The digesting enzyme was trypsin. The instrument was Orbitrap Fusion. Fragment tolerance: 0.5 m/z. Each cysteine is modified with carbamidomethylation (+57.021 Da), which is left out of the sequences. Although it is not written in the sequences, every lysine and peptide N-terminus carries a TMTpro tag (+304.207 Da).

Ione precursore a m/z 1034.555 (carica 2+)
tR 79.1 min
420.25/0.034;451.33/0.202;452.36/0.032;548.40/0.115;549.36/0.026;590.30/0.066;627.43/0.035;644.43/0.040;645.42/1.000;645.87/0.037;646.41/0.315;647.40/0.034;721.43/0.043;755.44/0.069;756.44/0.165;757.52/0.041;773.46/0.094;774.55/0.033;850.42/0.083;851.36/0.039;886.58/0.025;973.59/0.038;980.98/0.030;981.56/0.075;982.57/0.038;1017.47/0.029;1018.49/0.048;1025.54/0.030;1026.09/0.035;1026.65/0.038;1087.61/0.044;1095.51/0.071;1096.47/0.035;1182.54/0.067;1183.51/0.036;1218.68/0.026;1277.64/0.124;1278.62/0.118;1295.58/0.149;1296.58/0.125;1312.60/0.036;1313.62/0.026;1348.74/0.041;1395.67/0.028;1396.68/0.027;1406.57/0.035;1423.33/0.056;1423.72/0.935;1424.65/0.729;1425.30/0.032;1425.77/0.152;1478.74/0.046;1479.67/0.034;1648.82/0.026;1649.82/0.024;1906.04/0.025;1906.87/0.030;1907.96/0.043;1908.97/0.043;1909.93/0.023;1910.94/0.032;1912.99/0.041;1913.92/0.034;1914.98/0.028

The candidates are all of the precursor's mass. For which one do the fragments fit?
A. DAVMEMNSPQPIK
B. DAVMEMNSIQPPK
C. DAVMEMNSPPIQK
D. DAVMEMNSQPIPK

Choice B (DAVMEMNSIQPPK).

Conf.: secure
Fragment matches:
m/z 645.42: y3
m/z 1423.72: b10
m/z 1424.65: b10 13C
m/z 451.33: y1
m/z 756.44: y4-NH3
m/z 1295.58: b9
m/z 1296.58: b9 13C
m/z 1277.64: b9-H2O
m/z 548.40: y2
m/z 773.46: y4
m/z 850.42: b5
m/z 981.56: b6
m/z 1095.51: b7
m/z 755.44: y4-H2O
m/z 1182.54: b8
m/z 590.30: b3
m/z 1478.74: y10
m/z 1087.61: y7
m/z 721.43: b4
m/z 757.52: y4-NH3 13C
m/z 851.36: b5 13C
m/z 982.57: b6 13C
m/z 973.59: y6
m/z 1183.51: b8 13C
m/z 627.43: y3-H2O
m/z 1096.47: b7 13C
m/z 1406.57: b10-NH3
m/z 420.25: b1
m/z 1479.67: y10 13C
m/z 774.55: y4 13C
m/z 452.36: y1 13C
m/z 1025.54: p-H2O(2+)
m/z 1395.67: a10
m/z 549.36: y2 13C
m/z 1218.68: y8
m/z 1648.82: y12
m/z 886.58: y5
m/z 1649.82: y12 13C